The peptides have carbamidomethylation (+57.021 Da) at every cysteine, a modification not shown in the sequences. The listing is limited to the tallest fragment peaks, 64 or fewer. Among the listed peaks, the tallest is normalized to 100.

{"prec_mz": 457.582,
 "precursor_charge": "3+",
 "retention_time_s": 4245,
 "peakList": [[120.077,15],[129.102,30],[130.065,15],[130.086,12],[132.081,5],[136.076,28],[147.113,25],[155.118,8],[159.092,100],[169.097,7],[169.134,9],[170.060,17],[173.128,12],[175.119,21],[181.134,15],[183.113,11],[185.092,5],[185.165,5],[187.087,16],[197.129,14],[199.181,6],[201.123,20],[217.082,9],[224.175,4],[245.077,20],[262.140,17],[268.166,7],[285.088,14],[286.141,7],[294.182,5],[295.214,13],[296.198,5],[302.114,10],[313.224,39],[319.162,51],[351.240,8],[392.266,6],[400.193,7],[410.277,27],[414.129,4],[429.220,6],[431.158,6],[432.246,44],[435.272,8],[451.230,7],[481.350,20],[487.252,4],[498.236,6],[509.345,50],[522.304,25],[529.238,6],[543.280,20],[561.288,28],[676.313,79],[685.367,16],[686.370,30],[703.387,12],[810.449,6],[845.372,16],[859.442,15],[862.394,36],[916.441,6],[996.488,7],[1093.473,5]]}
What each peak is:
147.113: y1 +K
262.140: y2 +D
319.162: y3 +G
432.246: y4 +L
561.288: y5 +E
676.313: y6 +D
862.394: y7 +W
313.224: b3 +KLA
410.277: b4 +P
509.345: b5 +V
810.449: b7 +WD
129.102: y1-H2O
130.086: y1-NH3
543.280: y5-H2O
845.372: y7-NH3
224.175: b2-H2O
295.214: b3-H2O
296.198: b3-NH3
392.266: b4-H2O
197.129: b4-NH3++
481.350: a5
169.097: internal AP
217.082: internal DE-CO
245.077: internal DE
268.166: internal APV
286.141: internal LGD
302.114: internal WD
431.158: internal WDE
498.236: internal PVWD
159.092: imm W
Hits:
  KLAPVWDELGDK	99%
Molecular formula: C63H99N15O19
Calculated mass: 1369.7242 Da
Share of listed intensity explained: 65%
Cleavages seen: 9 of 11
Observed mass: 1369.724 Da

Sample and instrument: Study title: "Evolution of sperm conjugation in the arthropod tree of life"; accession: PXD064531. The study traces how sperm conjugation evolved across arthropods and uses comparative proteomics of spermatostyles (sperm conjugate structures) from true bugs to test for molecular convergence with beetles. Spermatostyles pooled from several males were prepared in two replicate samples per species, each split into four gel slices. Conditions of this sample: organism: Cuerna striata; material: spermatostyles (pooled from several males); extract: SDS-PAGE gel slice, in-gel tryptic digest; fraction: gel slice 3. Digestion was done with trypsin. Data were collected on Orbitrap Fusion Lumos.